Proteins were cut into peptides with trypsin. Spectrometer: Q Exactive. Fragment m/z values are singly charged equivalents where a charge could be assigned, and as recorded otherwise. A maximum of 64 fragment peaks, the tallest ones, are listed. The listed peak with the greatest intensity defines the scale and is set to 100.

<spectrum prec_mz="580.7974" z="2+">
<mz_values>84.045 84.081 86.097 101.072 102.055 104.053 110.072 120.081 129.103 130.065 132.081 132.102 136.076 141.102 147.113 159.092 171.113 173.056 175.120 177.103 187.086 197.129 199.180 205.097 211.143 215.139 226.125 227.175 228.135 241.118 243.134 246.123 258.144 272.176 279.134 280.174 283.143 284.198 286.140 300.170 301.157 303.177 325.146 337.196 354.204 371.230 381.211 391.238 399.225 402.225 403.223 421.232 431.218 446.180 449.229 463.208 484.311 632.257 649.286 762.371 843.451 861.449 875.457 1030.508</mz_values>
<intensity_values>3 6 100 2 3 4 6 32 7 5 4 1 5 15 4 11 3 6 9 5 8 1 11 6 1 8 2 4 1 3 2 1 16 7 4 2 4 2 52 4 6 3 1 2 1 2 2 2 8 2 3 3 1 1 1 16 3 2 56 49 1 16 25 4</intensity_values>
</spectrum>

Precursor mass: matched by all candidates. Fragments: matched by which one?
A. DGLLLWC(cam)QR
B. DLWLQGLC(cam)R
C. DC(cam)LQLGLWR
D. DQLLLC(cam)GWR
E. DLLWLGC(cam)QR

Choose A, DGLLLWC(cam)QR. For the b and y ions, the match counts are 10 for A, 1 for B, 1 for C, 1 for D and 3 for E.

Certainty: near certain, 99%
Fragment ions: imm. Q-NH3 at 84.045, imm. L/I at 86.097, imm. Q at 101.072, imm. W at 159.092, internal GL at 171.113, b2 at 173.056, y1 at 175.120, internal LL-CO at 199.180, internal LL at 227.175, a3 at 258.144, internal LW-CO at 272.176, internal GLL at 284.198, b3 at 286.140, internal LW at 300.170, y2 at 303.177, y4 2+ at 325.146, a4 at 371.230, b4-H2O at 381.211, b4 at 399.225, y3-NH3 at 446.180, y3 at 463.208, y4-NH3 at 632.257, y4 at 649.286, y5 at 762.371, y6 at 875.457